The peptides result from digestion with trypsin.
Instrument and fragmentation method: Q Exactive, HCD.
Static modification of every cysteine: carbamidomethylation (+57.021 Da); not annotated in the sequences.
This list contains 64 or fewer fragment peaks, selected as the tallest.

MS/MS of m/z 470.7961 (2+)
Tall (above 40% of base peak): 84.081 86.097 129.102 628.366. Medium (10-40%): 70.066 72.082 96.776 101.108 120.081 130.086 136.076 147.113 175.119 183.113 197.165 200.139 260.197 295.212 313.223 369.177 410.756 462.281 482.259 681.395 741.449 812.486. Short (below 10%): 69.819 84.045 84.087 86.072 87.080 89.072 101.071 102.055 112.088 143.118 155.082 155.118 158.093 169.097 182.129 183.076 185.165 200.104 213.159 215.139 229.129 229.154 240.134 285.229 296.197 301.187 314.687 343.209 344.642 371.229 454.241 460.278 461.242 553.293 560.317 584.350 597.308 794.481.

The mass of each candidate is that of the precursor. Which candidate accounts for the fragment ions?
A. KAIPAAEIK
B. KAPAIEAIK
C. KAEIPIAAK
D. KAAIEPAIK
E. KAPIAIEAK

KAIPAAEIK, candidate A. Ion types: b and y; matched: 12 for A, 9 for B, 6 for C, 8 for D and 7 for E.

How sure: 99%
Fragment matches: 147.113 [y1], 260.197 [y2], 460.278 [y4], 628.366 [y6], 314.687 [y6^2], 741.449 [y7], 371.229 [y7^2], 812.486 [y8], 200.139 [b2], 313.223 [b3], 681.395 [b7], 794.481 [b8], 129.102 [y1-H2O], 130.086 [y1-NH3], 182.129 [b2-H2O], 183.113 [b2-NH3], 295.212 [b3-H2O], 296.197 [b3-NH3], 101.108 [a1], 285.229 [a3], 462.281 [parent-NH3^2], 169.097 [internal PA], 240.134 [internal PAA], 369.177 [internal PAAE], 482.259 [internal PAAEI], 70.066 [P immonium], 84.045 [E-H2O immonium], 84.081 [K-NH3 immonium], 86.097 [L/I immonium], 102.055 [E immonium]